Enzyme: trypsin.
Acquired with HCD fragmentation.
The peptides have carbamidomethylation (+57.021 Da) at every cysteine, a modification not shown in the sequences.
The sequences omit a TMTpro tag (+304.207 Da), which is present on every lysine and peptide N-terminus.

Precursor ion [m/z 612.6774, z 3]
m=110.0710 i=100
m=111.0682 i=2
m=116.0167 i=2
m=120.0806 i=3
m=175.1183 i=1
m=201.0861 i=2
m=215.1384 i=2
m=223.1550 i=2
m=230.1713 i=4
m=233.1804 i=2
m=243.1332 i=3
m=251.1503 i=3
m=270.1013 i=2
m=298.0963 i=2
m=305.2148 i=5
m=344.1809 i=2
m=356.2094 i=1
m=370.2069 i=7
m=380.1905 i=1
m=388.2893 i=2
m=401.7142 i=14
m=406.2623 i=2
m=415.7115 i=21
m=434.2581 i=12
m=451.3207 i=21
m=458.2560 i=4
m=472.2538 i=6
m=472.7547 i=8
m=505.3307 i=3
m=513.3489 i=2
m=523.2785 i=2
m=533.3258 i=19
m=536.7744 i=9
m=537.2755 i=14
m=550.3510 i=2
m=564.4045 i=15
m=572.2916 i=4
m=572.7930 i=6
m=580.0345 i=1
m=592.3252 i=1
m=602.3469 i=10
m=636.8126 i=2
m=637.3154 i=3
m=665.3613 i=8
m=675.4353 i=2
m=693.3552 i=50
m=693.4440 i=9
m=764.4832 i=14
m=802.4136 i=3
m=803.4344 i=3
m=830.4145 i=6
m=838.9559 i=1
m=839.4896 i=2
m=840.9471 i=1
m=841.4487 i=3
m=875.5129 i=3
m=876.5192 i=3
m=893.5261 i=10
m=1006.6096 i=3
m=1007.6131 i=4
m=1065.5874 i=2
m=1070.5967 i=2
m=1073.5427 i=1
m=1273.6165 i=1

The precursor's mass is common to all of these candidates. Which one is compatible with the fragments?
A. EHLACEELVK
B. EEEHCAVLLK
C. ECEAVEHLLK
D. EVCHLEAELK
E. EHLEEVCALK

Option D, EVCHLEAELK.

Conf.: very strong
Explained peaks:
451.3207 → y1
564.4045 → y2
693.4440 → y3
764.4832 → y4
893.5261 → y5
1006.6096 → y6
434.2581 → b1
533.3258 → b2
693.3552 → b3
830.4145 → b4
415.7115 → b4^2
472.2538 → b5^2
536.7744 → b6^2
572.2916 → b7^2
636.8126 → b8^2
675.4353 → y3-H2O
875.5129 → y5-H2O
406.2623 → a1
505.3307 → a2
665.3613 → a3
201.0861 → int. EA
215.1384 → int. LE-CO
223.1550 → int. HL-CO
243.1332 → int. LE
251.1503 → int. HL
270.1013 → int. CH-CO
298.0963 → int. CH
380.1905 → int. HLE
110.0710 → immonium H
305.2148 → intact tag
572.7930 → b7^2 isotope
1007.6131 → y6 isotope